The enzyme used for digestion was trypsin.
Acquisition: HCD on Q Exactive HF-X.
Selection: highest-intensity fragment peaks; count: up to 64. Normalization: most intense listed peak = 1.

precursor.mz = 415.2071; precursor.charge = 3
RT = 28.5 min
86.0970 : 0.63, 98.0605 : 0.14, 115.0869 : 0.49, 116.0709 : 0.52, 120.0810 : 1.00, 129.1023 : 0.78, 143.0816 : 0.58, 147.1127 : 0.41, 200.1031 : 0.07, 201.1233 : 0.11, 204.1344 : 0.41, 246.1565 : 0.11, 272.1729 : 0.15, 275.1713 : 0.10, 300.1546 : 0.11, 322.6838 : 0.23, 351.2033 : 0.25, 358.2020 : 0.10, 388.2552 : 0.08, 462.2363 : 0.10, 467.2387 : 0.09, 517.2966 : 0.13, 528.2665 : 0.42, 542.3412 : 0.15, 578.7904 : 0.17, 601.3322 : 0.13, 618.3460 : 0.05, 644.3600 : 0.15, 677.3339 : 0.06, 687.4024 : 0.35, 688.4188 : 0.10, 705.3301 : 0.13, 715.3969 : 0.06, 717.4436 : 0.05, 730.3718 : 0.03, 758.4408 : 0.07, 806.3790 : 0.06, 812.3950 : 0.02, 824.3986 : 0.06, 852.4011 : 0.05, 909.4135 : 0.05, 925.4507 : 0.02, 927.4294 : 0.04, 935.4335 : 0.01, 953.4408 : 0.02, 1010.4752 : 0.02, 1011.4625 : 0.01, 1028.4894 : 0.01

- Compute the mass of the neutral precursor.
  1242.599 Da, i.e. (m/z − 1.00728) × 3.

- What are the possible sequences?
  STSREGFQFGK
Confidence: high, 99%

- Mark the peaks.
  120.08 = imm. F, 129.10 = y1-H2O+, 147.11 = y1+, 204.13 = y2+, 351.20 = y3+, 462.24 = y4-NH3+, 528.27 = y9++, 578.79 = y10++, 812.40 = y7+

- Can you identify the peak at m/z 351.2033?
  The ion observed at m/z 351.2033 is y3+. It represents the last 3 residues (FGK), charge 1+.